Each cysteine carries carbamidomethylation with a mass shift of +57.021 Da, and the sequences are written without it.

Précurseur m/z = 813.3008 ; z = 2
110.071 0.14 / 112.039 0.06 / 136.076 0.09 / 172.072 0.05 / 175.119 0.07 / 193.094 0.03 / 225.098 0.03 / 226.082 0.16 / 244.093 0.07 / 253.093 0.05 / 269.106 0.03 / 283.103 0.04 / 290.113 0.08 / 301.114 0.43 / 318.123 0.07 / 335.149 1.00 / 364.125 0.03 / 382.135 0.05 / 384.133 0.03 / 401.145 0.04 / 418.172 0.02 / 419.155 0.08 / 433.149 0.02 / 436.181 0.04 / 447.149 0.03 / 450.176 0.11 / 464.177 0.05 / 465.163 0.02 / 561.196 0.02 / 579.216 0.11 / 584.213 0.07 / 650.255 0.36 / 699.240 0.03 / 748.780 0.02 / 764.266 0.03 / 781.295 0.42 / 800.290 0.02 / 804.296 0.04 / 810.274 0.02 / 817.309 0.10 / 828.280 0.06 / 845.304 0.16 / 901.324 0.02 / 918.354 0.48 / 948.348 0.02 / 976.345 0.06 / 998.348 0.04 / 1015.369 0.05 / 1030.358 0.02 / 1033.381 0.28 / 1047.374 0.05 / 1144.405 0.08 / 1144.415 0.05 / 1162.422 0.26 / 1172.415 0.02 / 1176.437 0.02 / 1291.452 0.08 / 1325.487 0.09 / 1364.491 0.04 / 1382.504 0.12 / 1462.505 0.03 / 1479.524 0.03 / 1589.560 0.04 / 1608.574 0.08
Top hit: (ac)-SNGYEDHMAEDCR
Match confidence: high, 99%
Molecular formula: C63H92N20O27S2
Calculated monoisotopic mass: 1624.5882 Da
Matched intensity: 88%
Bond coverage: 12 of 12
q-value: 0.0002
Observed mass: 1624.587 Da
Residues whose order the peaks leave open: none
Annotated peaks: immonium H 110.071; immonium Y 136.076; int NG 172.072; y1 175.119; int DH-CO 225.098; b2-H2O 226.082; b2 244.093; int DH 253.093; int HM 269.106; b3-H2O 283.103; b3 301.114; y2-NH3 318.123; y2 335.149; int EDH-H2O 364.125; int EDH 382.135; int DHM 384.133; y3-NH3 433.149; a4 436.181; b4-NH3 447.149; y3 450.176; b4 464.177; int GYED 465.163; y4 579.216; y5 650.255; y12++ 748.780; y6-NH3 764.266; y6 781.295; p-H2O++ 804.296; a7 817.309; b7-NH3 828.280; b7 845.304; y7-NH3 901.324; y7 918.354; a8 948.348; b8 976.345; y8-H2O 1015.369; b9-NH3 1030.358; y8 1033.381; b9 1047.374; y9-H2O 1144.415; y9 1162.422; b11 1291.452; y10 1325.487; y11-H2O 1364.491; y11 1382.504; y12-NH3 1479.524

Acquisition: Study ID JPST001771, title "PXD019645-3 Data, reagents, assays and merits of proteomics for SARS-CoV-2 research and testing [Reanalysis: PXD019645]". The sample: material: cells. Cleaved with trypsin. Mass spectrometer used: Orbitrap Fusion Lumos.